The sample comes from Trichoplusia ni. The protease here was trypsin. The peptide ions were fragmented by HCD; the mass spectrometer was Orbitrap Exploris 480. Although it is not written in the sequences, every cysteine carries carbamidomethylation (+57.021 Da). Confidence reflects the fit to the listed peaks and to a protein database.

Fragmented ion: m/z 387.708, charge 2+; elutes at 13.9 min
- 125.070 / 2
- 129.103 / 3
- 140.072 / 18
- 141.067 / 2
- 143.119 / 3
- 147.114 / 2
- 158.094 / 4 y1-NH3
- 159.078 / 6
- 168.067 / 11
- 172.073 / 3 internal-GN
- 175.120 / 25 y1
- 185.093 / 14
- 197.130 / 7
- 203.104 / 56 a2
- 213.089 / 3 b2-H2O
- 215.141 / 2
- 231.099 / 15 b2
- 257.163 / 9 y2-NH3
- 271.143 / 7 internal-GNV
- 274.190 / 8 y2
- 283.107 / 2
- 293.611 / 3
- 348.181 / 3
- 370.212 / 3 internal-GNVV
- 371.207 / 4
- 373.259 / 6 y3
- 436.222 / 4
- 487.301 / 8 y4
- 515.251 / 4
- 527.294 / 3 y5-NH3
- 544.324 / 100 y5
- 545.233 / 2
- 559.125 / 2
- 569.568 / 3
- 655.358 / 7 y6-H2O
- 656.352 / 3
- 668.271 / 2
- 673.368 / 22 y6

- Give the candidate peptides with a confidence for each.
  TEGNVVR 99%